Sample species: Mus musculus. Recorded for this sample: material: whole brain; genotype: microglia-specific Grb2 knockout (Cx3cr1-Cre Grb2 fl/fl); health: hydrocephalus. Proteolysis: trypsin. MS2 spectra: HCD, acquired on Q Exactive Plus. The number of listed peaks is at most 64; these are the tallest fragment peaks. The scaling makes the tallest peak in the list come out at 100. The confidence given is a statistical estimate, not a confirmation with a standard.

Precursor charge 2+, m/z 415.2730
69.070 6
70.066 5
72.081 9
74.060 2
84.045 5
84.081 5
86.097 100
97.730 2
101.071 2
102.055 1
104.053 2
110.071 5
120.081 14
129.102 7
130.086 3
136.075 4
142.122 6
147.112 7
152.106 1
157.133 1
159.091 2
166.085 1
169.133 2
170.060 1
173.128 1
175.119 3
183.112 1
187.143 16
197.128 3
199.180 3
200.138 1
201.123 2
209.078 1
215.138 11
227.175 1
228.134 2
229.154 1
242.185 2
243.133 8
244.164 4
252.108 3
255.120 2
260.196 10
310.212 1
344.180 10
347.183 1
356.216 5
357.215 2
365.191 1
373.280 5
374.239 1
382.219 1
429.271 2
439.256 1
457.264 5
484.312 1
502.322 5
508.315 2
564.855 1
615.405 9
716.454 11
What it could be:
1. ITIEILK: tentative, 50%
2. ITLELLK: tentative, 50%
Observed mass: 828.531 Da
Ions assigned, taking the likeliest candidate: 147.112 is y1, 260.196 is y2, 373.280 is y3, 502.322 is y4, 615.405 is y5, 716.454 is y6, 215.138 is b2, 457.264 is b4, 129.102 is y1-H2O, 130.086 is y1-NH3, 242.185 is y2-H2O, 484.312 is y4-H2O, 197.128 is b2-H2O, 310.212 is b3-H2O, 439.256 is b4-H2O, 187.143 is a2, 429.271 is a4, 199.180 is int IL-CO, 227.175 is int IL, 243.133 is int IE, 344.180 is int TIE, 356.216 is int IEI, 74.060 is immonium T, 84.045 is immonium E-H2O, 84.081 is immonium K-NH3, 86.097 is immonium L/I, 102.055 is immonium E